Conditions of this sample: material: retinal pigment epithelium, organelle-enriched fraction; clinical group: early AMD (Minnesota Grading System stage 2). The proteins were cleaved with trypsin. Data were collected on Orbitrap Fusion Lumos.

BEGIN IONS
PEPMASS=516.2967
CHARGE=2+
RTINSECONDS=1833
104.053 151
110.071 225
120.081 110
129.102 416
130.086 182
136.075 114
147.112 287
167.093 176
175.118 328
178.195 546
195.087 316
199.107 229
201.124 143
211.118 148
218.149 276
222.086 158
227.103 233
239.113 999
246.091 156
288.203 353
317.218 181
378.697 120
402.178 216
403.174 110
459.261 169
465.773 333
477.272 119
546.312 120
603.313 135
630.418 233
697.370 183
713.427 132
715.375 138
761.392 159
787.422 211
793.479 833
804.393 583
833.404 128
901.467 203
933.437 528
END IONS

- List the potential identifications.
  THYITVVAK, 99%

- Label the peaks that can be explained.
  - y1, 147.11
- y2, 218.15
- y3, 317.22
- y6, 630.42
- y7, 793.48
- y8^2+, 465.77
- b2, 239.11
- b3, 402.18
- b6, 715.38
- y1-H2O, 129.10
- y1-NH3, 130.09
- y2-NH3, 201.12
- b6-H2O, 697.37
- a2, 211.12
- internal YITV, 477.27
- Imm-H, 110.07
- Imm-Y, 136.08

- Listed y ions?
  y1, y2, y3, y6, y7 and y8.